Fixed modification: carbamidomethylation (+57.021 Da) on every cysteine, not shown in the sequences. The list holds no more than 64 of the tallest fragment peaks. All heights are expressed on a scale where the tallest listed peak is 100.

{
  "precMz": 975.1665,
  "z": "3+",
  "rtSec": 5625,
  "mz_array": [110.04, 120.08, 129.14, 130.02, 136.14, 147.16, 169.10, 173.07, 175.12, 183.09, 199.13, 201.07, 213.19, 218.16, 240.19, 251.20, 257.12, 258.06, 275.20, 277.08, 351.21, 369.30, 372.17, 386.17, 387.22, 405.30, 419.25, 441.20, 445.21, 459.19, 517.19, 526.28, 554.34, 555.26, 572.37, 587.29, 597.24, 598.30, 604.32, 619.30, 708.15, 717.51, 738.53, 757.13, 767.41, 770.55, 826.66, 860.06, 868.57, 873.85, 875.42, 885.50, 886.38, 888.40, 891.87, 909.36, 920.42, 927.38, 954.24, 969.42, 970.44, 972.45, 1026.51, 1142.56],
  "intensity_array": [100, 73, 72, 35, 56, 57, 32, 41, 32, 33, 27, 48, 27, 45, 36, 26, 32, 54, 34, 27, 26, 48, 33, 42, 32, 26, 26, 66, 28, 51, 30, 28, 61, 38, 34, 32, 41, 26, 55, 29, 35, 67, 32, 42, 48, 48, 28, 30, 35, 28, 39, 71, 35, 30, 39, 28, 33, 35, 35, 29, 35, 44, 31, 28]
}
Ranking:
- (pyro)-QFLSLM(ox)EKPDVDHIEGLSPAISIEQK | 99%
PTMs: cyclisation to pyroglutamate on the N-terminus and oxidation on M6; Matched intensity: 43%; Bond coverage: 15 of 25; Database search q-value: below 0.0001
Ions assigned:
ion	m/z
immonium H	110.04
immonium F	120.08
y_1-H2O	129.14
y_1	147.16
y_2-H2O	257.12
y_2	275.20
b_3	372.17
b_4-H2O	441.20
b_4	459.19
y_4	517.19
b_5	572.37
y_5	604.32
y_6	717.51
b_13++	770.55
b_14++	826.66
y_16++	868.57
y_8	885.50
y_8 isotope	886.38
b_15++	891.87
b_16++	920.42
p-H2O+++	969.42
y_9	972.45
y_11	1142.56

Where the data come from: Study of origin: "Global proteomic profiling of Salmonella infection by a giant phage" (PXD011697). Sample from Salmonella phage SPN3US. Conditions of this sample: material: cells; medium: M9CA medium with glucose. The protein sample was treated with trypsin for digestion. Acquisition instrument: Orbitrap Fusion Lumos. Fragment masses are of low resolution, good to about 0.5 m/z.